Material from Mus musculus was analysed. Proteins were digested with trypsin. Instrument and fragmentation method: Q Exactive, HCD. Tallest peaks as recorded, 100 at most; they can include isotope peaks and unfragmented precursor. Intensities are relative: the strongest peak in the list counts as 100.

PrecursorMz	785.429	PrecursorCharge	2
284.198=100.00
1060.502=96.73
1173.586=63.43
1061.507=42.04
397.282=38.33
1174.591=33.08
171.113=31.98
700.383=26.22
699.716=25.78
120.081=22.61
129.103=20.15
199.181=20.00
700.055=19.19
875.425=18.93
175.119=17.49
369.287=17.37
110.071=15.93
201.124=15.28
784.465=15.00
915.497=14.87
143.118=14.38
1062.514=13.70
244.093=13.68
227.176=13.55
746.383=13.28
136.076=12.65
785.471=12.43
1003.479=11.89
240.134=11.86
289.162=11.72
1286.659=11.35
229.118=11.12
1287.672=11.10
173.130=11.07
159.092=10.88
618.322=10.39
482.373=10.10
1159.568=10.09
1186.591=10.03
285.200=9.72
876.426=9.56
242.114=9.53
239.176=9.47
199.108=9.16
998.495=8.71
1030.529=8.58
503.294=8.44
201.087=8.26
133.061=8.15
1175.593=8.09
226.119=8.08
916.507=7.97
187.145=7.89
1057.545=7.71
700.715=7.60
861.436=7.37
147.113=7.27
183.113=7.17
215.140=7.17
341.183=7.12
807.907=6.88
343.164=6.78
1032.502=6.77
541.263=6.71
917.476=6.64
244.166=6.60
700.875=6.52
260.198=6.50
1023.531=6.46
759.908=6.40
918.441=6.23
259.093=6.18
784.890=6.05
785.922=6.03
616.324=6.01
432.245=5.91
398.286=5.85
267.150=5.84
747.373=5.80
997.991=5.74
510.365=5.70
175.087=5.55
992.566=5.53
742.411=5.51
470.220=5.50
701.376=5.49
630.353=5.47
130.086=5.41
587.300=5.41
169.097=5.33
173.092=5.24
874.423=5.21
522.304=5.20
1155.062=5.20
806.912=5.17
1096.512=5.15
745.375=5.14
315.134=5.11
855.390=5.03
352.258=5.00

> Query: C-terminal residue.
Arginine, i.e. R.

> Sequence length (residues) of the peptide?
15 residues long.

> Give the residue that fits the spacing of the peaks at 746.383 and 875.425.
Taking the difference yields 129.042, in agreement with glutamate (E), residue mass 129.043.

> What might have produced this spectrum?
- GILILGQEQDTLGGR (prob. 99%)

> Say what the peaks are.
- a2+, 143.118
- b2+, 171.113
- y1+, 175.119
- int(TL-CO), 187.145
- int(IL-CO), 199.181
- int(TL), 215.140
- int(IL), 227.176
- int(QD), 244.093
- b3+, 284.198
- b3+ isotope, 285.200
- y3+, 289.162
- a4+, 369.287
- b4+, 397.282
- b4+ isotope, 398.286
- a5+, 482.373
- y5+, 503.294
- b5+, 510.365
- y11++, 587.300
- y6+, 618.322
- y13++, 700.383
- y7+, 746.383
- y8+, 875.425
- y8+ isotope, 876.426
- y9+, 1003.479
- y10+, 1060.502
- y10+ isotope, 1061.507
- y10+ 2nd isotope, 1062.514
- y11+, 1173.586
- y11+ isotope, 1174.591
- y11+ 2nd isotope, 1175.593
- y12+, 1286.659
- y12+ isotope, 1287.672

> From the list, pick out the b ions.
b2, b3, b4 and b5.